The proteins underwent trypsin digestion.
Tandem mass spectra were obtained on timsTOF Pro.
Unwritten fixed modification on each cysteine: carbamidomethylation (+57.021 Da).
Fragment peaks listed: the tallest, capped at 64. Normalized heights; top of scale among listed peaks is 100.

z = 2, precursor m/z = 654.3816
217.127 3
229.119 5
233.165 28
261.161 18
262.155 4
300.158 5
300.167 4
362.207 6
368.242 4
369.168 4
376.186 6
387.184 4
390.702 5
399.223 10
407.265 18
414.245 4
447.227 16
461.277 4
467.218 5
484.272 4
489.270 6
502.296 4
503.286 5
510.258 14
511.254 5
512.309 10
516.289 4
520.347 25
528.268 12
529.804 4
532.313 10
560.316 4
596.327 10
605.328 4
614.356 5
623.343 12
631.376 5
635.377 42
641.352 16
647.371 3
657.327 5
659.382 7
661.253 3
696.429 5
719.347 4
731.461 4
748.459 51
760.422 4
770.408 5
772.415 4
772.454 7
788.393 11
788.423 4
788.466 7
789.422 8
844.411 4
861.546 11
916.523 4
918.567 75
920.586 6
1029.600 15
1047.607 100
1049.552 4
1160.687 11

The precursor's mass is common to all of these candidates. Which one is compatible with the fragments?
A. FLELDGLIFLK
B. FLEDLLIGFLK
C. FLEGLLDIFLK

C - FLEGLLDIFLK. Tally of matched b and y ions: 8 for A, 5 for B and 12 for C.

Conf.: 0.99
Peak assignments: 1047.607 (y9), 918.567 (y8), 748.459 (y6), 635.377 (y5), 233.165 (a2), 520.347 (y4), 407.265 (y3), 261.161 (b2), 447.227 (b4), 1029.600 (y9-H2O), 1160.687 (y10), 861.546 (y7), 532.313 (a5), 399.223 (int. GLLD), 489.270 (int. LDIF), 362.207 (a3), 376.186 (int. DIF), 229.119 (int. LD), 770.408 (b7-H2O), 300.158 (int. LEG), 760.422 (a7), 788.423 (b7), 560.316 (b5)